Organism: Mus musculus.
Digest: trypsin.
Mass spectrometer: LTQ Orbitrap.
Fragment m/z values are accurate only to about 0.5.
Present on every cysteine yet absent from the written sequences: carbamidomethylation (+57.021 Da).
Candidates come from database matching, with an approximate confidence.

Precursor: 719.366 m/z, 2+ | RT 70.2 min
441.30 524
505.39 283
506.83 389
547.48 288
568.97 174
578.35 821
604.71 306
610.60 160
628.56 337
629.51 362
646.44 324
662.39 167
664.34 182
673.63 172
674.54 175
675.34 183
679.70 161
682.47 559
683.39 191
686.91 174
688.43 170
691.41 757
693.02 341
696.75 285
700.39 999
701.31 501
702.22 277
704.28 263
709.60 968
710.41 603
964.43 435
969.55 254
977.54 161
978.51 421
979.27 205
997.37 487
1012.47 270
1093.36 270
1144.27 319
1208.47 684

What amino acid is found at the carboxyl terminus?
R (arginine).

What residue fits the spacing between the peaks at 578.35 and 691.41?
The gap equals 113.06 and corresponds to leucine or isoleucine (L/I), which has a residue mass of 113.08.

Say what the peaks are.
y3 = 441.30 | y8²⁺ = 547.48 | y4 = 578.35 | y9²⁺ = 604.71 | b10²⁺ = 629.51 | y5 = 691.41 | y7 = 964.43 | b8 = 997.37 | y8 = 1093.36 | b9 = 1144.27 | y9 = 1208.47

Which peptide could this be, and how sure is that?
TQDECILHFLR(+6)
Confidence in the match: confident, 99%

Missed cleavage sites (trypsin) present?
No missed sites.

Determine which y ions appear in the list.
y3, y4, y5, y7, y8 and y9.

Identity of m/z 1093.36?
The ion y8 gives the peak at m/z 1093.36; it corresponds to the last 8 residues (ECILHFLR), charge 1+.

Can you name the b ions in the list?
b8, b9 and b10.